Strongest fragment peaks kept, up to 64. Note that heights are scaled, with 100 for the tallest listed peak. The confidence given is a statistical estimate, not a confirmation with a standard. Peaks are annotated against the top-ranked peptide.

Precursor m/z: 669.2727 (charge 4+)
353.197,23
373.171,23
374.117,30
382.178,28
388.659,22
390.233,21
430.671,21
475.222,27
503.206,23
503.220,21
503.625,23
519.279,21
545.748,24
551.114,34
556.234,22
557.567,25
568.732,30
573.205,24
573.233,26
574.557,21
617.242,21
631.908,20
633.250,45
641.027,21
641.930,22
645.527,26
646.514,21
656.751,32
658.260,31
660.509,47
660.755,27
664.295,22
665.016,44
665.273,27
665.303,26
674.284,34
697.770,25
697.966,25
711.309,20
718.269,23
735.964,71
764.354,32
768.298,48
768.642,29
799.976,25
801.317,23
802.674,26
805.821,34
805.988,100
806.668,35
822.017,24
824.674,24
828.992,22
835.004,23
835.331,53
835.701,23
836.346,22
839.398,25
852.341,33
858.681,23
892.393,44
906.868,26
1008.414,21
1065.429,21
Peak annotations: {"390.233": "y3", "519.279": "y4", "382.178": "y6++", "892.393": "y7", "568.732": "y9++", "633.250": "y10++", "697.770": "y11++", "805.821": "y13++", "641.930": "y16+++", "674.284": "y17+++", "768.298": "y19+++", "805.988": "y20+++", "835.004": "y21+++", "373.171": "y6-H2O++", "556.234": "b6-H3PO4", "665.016": "precursor-NH3++++", "374.117": "internal EED", "665.273": "precursor-NH3++++ isotope", "835.331": "y21+++ isotope"}
First choice: NGSLDS(ph)PGKQDTEEDEEEDEKDK (0.85); else NGS(ph)LDSPGKQDTEEDEEEDEKDK (0.15)
The site of the modification is ambiguous.
Elemental formula: C102H161N28O54P | Bonds covered: 13 of 22 | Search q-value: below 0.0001 | Measured neutral mass: 2673.062 Da | Residues the ladder does not order: N1-G2, D5-S6, G8-Q10, D11-T12, D15-E16, E18-D19, K21-K23

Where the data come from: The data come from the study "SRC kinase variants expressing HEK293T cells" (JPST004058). Source organism: Homo sapiens. Conditions of this sample: strain: HEK293T; material: cell lysate; extract: TiO2 phosphopeptide enrichment; genotype: GFP only (control). Digestion protease: trypsin.